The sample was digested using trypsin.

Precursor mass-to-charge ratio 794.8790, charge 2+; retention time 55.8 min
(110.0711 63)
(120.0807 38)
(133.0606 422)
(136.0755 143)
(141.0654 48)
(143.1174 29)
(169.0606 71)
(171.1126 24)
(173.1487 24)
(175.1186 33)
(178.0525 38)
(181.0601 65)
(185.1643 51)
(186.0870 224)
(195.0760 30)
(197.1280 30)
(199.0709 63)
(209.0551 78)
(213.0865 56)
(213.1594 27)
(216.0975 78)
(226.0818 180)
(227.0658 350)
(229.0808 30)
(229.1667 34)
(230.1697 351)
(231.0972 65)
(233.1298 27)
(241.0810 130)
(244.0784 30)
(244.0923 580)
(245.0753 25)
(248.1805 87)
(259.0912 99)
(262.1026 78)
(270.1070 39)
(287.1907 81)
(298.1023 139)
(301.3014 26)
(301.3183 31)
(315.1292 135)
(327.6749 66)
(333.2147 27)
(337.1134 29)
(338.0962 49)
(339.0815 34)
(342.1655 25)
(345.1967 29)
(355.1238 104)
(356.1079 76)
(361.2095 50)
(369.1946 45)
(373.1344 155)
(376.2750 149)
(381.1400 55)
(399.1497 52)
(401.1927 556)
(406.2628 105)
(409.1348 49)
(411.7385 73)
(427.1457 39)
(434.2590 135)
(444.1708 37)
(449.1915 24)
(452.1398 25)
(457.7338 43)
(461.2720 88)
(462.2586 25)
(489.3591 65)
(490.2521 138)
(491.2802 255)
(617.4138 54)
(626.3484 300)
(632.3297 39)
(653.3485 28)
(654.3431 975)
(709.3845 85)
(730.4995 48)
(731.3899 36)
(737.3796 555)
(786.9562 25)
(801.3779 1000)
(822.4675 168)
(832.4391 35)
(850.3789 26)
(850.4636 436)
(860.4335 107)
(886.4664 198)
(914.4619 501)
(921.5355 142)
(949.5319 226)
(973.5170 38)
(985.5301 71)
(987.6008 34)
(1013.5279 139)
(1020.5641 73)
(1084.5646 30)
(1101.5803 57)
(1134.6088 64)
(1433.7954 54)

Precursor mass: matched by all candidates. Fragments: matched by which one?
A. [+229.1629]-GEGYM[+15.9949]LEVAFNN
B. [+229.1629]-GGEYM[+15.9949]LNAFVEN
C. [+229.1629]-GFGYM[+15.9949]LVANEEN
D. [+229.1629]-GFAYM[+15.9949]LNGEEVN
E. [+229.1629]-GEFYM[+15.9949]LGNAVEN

C = [+229.1629]-GFGYM[+15.9949]LVANEEN. Matches among the b and y ions: 2 for A, 3 for B, 10 for C, 3 for D and 3 for E.

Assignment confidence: almost certain, 99%
Annotated peaks: {"y(1)": 133.0606, "y(2)": 262.1026, "b(1)": 287.1907, "b(2)": 434.2590, "b(3)": 491.2802, "b(4)": 654.3431, "b(5)": 801.3779, "b(6)": 914.4619, "b(7)": 1013.5279, "b(8)": 1084.5646, "y(2)-H2O": 244.0923, "y(2)-NH3": 245.0753, "y(3)-H2O": 373.1344, "b(5)-CH4SO": 737.3796, "b(6)-CH4SO": 850.4636, "b(7)-CH4SO": 949.5319, "b(8)-CH4SO": 1020.5641, "b(9)-CH4SO": 1134.6088, "a(2)": 406.2628, "a(4)": 626.3484, "a(6)": 886.4664, "a(7)": 985.5301, "internal ANE": 315.1292, "internal ANEE": 444.1708, "immonium F": 120.0807, "immonium Y": 136.0755, "tag ion": 230.1697}
Probable second peptide in the scan: [+229.1629]-MELQEIQLK[+229.1629] (2+), giving y(1) 376.2750, y(2) 489.3591, b(2) 490.2521, y(3) 617.4138, y(4) 730.4995, b(4) 731.3899, b(5) 860.4335, b(6) 973.5170, y(6) 987.6008, b(7) 1101.5803